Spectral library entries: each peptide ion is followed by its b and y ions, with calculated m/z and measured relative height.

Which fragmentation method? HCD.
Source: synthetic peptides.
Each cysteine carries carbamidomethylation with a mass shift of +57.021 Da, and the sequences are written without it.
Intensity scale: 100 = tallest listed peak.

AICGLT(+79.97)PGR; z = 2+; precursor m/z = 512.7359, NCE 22
> 175.1190 1 (y1);
> 185.1284 18 (b2);
> 329.1932 17 (y3);
> 345.1591 17 (b3);
> 402.1806 4 (b4);
> 420.6753 100 (y7²⁺);
> 477.2173 6 (y8²⁺);
> 510.2072 11 (y4);
> 515.2646 5 (b5);
> 623.2913 3 (y5);
> 680.3127 32 (y6);
> 696.2786 1 (b6);
> 840.3434 43 (y7)

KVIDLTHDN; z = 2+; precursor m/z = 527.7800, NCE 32
> 133.0608 8 (y1);
> 228.1707 26 (b2);
> 248.0877 16 (y2);
> 341.2547 11 (b3);
> 385.1466 63 (y3);
> 404.2398 11 (b7²⁺);
> 456.2816 13 (b4);
> 461.7533 34 (b8²⁺);
> 486.1943 29 (y4);
> 569.3657 5 (b5);
> 599.2784 24 (y5);
> 670.4134 8 (b6);
> 714.3053 42 (y6);
> 807.4723 8 (b7);
> 827.3893 100 (y7);
> 926.4578 37 (y8)

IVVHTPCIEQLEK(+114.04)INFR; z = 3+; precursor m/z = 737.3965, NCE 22
> 175.1190 16 (y1);
> 213.1598 40 (b2);
> 322.1874 22 (y2);
> 396.2298 14 (y5²⁺);
> 436.2303 46 (y3);
> 449.2871 15 (b4);
> 460.7511 22 (y6²⁺);
> 517.2931 30 (y7²⁺);
> 525.2761 22 (b9²⁺);
> 549.3143 53 (y4);
> 550.3348 34 (b5);
> 581.3224 17 (y8²⁺);
> 589.3054 39 (b10²⁺);
> 645.8474 43 (b11²⁺);
> 710.3687 22 (b12²⁺);
> 791.4523 49 (y5);
> 807.4182 18 (b7);
> 830.9274 66 (y12²⁺);
> 831.4376 79 (b13²⁺);
> 881.4512 52 (y13²⁺);
> 887.9797 21 (b14²⁺);
> 920.5023 100 (b8);
> 945.0011 23 (b15²⁺);
> 949.9807 43 (y14²⁺);
> 999.5149 38 (y15²⁺);
> 1018.5353 19 (b16²⁺);
> 1033.5789 27 (y7);
> 1049.0491 11 (y16²⁺);
> 1049.5448 34 (b9);
> 1161.6375 16 (y8);
> 1177.6034 38 (b10);
> 1290.6875 23 (b11)

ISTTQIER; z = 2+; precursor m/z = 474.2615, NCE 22
> 175.1190 9 (y1);
> 201.1234 51 (b2);
> 273.1557 1 (y4²⁺);
> 302.1711 1 (b3);
> 304.1616 10 (y2);
> 323.6796 4 (y5²⁺);
> 374.2034 24 (y6²⁺);
> 403.2187 3 (b4);
> 417.2456 19 (y3);
> 417.7194 6 (y7²⁺);
> 531.2773 3 (b5);
> 545.3042 26 (y4);
> 646.3519 40 (y5);
> 747.3995 100 (y6);
> 773.4039 1 (b7);
> 834.4316 83 (y7)

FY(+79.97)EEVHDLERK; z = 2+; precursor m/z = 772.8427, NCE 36
> 147.1128 4 (y1);
> 303.2139 17 (y2);
> 391.1053 81 (b2);
> 399.2169 17 (y6²⁺);
> 432.2565 10 (y3);
> 448.7511 5 (y7²⁺);
> 513.2723 2 (y8²⁺);
> 520.1479 57 (b3);
> 545.3406 48 (y4);
> 577.7936 12 (y9²⁺);
> 649.1906 50 (b4);
> 660.3675 49 (y5);
> 699.3085 13 (y10²⁺);
> 699.7899 13 (b10²⁺);
> 748.2590 6 (b5);
> 797.4265 100 (y6);
> 885.3179 8 (b6);
> 896.4948 39 (y7);
> 1000.3448 14 (b7);
> 1025.5375 26 (y8);
> 1113.4288 2 (b8);
> 1154.5801 30 (y9);
> 1242.4714 2 (b9);
> 1397.6097 2 (y10)

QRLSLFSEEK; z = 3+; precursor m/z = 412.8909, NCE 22
> 147.1128 8 (y1);
> 243.1452 8 (b4²⁺);
> 246.6187 6 (y4²⁺);
> 276.1554 17 (y2);
> 285.1670 3 (b2);
> 299.6872 6 (b5²⁺);
> 320.1529 35 (y5²⁺);
> 373.2214 3 (b6²⁺);
> 376.6949 3 (y6²⁺);
> 398.2510 5 (b3);
> 405.1980 9 (y3);
> 485.2831 57 (b4);
> 492.2300 100 (y4);
> 554.8035 4 (y9²⁺);
> 598.3671 83 (b5);
> 639.2985 84 (y5);
> 745.4355 6 (b6)

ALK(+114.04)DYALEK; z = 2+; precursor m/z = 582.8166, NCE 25
> 147.1128 15 (y1);
> 185.1284 20 (b2);
> 276.1554 16 (y2);
> 389.2395 12 (y3);
> 427.2664 42 (b3);
> 460.2766 11 (y4);
> 490.7560 100 (y7²⁺);
> 542.2933 7 (b4);
> 547.2980 47 (y8²⁺);
> 623.3399 20 (y5);
> 705.3566 9 (b5);
> 738.3668 76 (y6);
> 776.3937 9 (b6);
> 889.4778 12 (b7);
> 980.5048 85 (y7);
> 1018.5204 12 (b8);
> 1093.5887 1 (y8)

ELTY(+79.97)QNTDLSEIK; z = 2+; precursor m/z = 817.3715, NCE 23
> 147.1128 12 (y1);
> 243.1339 8 (b2);
> 260.1969 16 (y2);
> 344.1816 6 (b3);
> 389.2395 7 (y3);
> 476.2715 25 (y4);
> 587.2112 6 (b4);
> 589.3555 12 (y5);
> 645.7843 5 (y10²⁺);
> 696.3082 100 (y11²⁺);
> 704.3825 19 (y6);
> 715.2698 6 (b5);
> 752.8502 8 (y12²⁺);
> 805.4302 18 (y7);
> 919.4731 44 (y8);
> 1045.3875 2 (b8);
> 1047.5317 35 (y9);
> 1158.4714 2 (b9);
> 1290.5613 21 (y10);
> 1374.5461 2 (b11);
> 1391.6090 14 (y11)

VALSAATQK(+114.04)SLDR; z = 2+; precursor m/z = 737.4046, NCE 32
> 171.1128 47 (b2);
> 175.1190 22 (y1);
> 284.1969 14 (b3);
> 290.1459 10 (y2);
> 371.2289 10 (b4);
> 403.2299 8 (y3);
> 442.2660 5 (b5);
> 481.2567 5 (y7²⁺);
> 490.2620 27 (y4);
> 516.7753 6 (y8²⁺);
> 552.2938 4 (y9²⁺);
> 595.8098 17 (y10²⁺);
> 614.3508 5 (b7);
> 652.3519 11 (y11²⁺);
> 687.8704 6 (y12²⁺);
> 732.3999 32 (y5);
> 860.4584 30 (y6);
> 961.5061 86 (y7);
> 1032.5432 81 (y8);
> 1103.5803 62 (y9);
> 1190.6124 100 (y10);
> 1303.6964 22 (y11);
> 1374.7335 6 (y12)

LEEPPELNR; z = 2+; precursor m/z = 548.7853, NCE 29
> 175.1190 3 (y1);
> 243.1339 47 (b2);
> 289.1619 5 (y2);
> 314.6743 22 (y5²⁺);
> 363.2007 100 (y6²⁺);
> 372.1765 10 (b3);
> 402.2459 6 (y3);
> 531.2885 4 (y4);
> 628.3413 33 (y5);
> 695.3246 5 (b6);
> 725.3940 81 (y6);
> 854.4366 33 (y7);
> 983.4792 5 (y8)

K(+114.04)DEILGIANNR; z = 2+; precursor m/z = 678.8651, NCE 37
> 175.1190 20 (y1);
> 289.1619 4 (y2);
> 358.1721 19 (b2);
> 403.2048 7 (y3);
> 474.2419 33 (y4);
> 487.2147 18 (b3);
> 587.3260 8 (y5);
> 600.2988 7 (b4);
> 644.3475 100 (y6);
> 757.4315 93 (y7);
> 870.5156 38 (y8);
> 999.5582 47 (y9);
> 1114.5851 38 (y10)

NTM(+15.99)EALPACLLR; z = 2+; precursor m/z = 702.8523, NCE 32
> 175.1190 6 (y1);
> 216.0979 5 (b2);
> 288.2030 2 (y2);
> 363.1333 5 (b3);
> 365.2074 2 (y6²⁺);
> 401.2871 2 (y3);
> 492.1759 5 (b4);
> 561.3177 3 (y4);
> 563.2130 6 (b5);
> 632.3549 3 (y5);
> 676.2971 1 (b6);
> 729.4076 100 (y6);
> 842.4917 28 (y7);
> 913.5288 23 (y8);
> 1042.5714 21 (y9);
> 1189.6068 4 (y10)